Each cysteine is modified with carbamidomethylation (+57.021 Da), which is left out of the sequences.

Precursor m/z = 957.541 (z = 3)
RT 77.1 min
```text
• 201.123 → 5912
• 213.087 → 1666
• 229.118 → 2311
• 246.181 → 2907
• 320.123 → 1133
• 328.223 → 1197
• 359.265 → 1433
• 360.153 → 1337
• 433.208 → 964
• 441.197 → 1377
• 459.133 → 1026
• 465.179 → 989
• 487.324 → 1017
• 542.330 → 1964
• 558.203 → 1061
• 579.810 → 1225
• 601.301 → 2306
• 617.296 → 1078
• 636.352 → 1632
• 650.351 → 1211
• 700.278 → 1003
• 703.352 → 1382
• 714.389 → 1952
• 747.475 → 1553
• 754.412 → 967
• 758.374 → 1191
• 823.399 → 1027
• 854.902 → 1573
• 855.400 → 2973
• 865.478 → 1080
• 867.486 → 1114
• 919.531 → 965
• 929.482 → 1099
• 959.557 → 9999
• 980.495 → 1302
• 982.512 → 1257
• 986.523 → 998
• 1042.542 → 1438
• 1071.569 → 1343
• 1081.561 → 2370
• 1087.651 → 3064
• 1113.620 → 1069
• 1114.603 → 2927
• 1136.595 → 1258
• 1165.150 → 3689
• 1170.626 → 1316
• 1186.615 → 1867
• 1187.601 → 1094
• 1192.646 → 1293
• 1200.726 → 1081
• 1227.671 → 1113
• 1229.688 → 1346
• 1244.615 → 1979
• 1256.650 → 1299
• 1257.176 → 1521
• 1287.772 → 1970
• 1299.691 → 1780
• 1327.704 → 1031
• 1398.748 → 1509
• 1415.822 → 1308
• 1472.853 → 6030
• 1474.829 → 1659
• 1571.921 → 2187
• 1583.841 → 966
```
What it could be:
#1 DLGKKPDIDGFLVGGASLKPDFIQIVK	99%
Calculated mass: 2869.5953 Da; Share of listed intensity explained: 59%; Source protein: Triosephosphate isomerase (DPMN_130330, A0A9D4H4Y6); Position in protein: 222-248; Taxon: Dreissena polymorpha; Measured neutral mass: 2869.601 Da
Assigned peaks:
| m/z | ion |
|---|---|
| 246.181 | y2 |
| 359.265 | y3 |
| 487.324 | y4 |
| 747.475 | y6 |
| 959.557 | y8 |
| 1087.651 | y9 |
| 1200.726 | y10 |
| 1287.772 | y11 |
| 1415.822 | y13 |
| 1472.853 | y14 |
| 1571.921 | y15 |
| 1165.150 | y22(2+) |
| 229.118 | b2 |
| 542.330 | b5 |
| 754.412 | b7 |
| 867.486 | b8 |
| 982.512 | b9 |
| 1186.615 | b11 |
| 1299.691 | b12 |
| 650.351 | b12(2+) |
| 1398.748 | b13 |
| 1583.841 | b16 |
| 1192.646 | b23(2+) |
| 201.123 | a2 |
| 213.087 | internal PD |
| 320.123 | internal DGF |
| 360.153 | internal PDF |
| 433.208 | internal IDGF |
| 441.197 | internal PDID |
| 601.301 | internal PDFIQ |

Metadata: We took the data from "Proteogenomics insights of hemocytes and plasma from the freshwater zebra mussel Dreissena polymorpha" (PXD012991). This one is from Dreissena polymorpha. The digest was prepared with trypsin. Note that the instrument was Q Exactive.